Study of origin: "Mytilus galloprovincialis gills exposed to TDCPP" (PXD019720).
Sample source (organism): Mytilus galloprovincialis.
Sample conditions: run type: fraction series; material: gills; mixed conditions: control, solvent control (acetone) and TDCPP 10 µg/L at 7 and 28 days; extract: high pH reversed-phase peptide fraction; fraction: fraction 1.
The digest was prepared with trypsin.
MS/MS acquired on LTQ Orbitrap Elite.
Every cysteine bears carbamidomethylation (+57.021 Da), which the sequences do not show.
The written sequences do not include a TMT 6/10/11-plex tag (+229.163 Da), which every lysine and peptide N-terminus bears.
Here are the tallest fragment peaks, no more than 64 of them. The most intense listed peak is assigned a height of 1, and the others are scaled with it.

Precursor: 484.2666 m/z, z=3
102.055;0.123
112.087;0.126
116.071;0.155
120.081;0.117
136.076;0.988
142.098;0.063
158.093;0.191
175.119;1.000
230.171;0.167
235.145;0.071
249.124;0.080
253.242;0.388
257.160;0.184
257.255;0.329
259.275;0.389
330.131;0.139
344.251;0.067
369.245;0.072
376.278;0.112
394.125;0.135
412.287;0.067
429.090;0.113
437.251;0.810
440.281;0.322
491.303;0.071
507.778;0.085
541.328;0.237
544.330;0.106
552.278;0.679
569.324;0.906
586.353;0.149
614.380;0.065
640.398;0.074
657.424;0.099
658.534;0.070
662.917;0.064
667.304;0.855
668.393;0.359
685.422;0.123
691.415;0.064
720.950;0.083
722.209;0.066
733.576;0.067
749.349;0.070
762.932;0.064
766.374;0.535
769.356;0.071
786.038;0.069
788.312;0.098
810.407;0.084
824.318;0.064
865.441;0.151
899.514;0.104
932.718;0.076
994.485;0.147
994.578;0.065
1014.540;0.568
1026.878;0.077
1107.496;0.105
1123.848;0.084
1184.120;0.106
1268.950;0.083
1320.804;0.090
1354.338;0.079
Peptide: RAEVVDDYVR (confident)
Modifications: only the fixed ones
Monoisotopic mass: 1449.7779 Da
Precursor mass error: +0.1 ppm
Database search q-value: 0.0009
Protein: Sperm-associated antigen 16 protein (MGAL_10B035257, A0A8B6CBF6)
Organism: Mytilus galloprovincialis
Neutral mass: 1449.778 Da
Order not shown by the fragments: R1-A2, Y8-V9
Assigned peaks:
| m/z | ion |
|---|---|
| 102.055 | E immonium |
| 112.087 | R-NH3 immonium |
| 136.076 | Y immonium |
| 158.093 | y1-NH3 |
| 175.119 | y1 |
| 230.171 | intact tag |
| 257.160 | y2-NH3 |
| 330.131 | internal VDD |
| 394.125 | internal DDY |
| 437.251 | y3 |
| 440.281 | b2-NH3 |
| 507.778 | b7^2 |
| 552.278 | y4 |
| 569.324 | b3-NH3 |
| 586.353 | b3 |
| 657.424 | a4 |
| 667.304 | y5 |
| 668.393 | b4-NH3 |
| 685.422 | b4 |
| 749.349 | y6-NH3 |
| 766.374 | y6 |
| 865.441 | y7 |
| 899.514 | b6 |
| 994.485 | y8 |
| 1014.540 | b7 |